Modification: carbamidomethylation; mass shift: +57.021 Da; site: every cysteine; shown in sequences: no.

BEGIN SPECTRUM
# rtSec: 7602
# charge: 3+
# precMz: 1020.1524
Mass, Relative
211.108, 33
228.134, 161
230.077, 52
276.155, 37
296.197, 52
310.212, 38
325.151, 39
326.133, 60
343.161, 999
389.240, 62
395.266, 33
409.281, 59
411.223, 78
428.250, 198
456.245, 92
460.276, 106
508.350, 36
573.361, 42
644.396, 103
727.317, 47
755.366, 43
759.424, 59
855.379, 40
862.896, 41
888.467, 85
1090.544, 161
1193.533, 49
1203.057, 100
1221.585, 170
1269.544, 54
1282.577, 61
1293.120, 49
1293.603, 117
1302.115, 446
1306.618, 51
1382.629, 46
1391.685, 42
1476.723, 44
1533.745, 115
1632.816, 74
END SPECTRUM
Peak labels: y2 at 276.155, y3 at 389.240, y4 at 460.276, y5 at 573.361, y6 at 644.396, y7 at 759.424, y8 at 888.467, y10 at 1090.544, y11 at 1221.585, y13 at 1391.685, y21^2 at 1203.057, y23^2 at 1302.115, b2 at 228.134, b3 at 343.161, b4 at 456.245, b15^2 at 862.896, b2-17 at 211.108, b3-18 at 325.151, b3-17 at 326.133, a4 at 428.250, ND internal at 230.077, PTPCRD internal at 727.317
First choice: LNDIPTPCRDQWGNGLMAMEDALALEK
Certainty: 99%
PTMs: only the fixed ones | Precursor mass error: -0.1 ppm | Share of listed intensity explained: 75% | Backbone bonds with an ion: 15 of 26 | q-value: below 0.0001 | Protein match: Ferritin (NEMVEDRAFT_v1g123261, A7SM22) | Position in protein: 70-96 | Species: Nematostella vectensis | Measured neutral mass: 3057.435 Da

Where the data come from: The biological source of the sample is Nematostella vectensis. Protein cleavage by trypsin. Tandem mass spectra were obtained on Q Exactive by means of HCD fragmentation.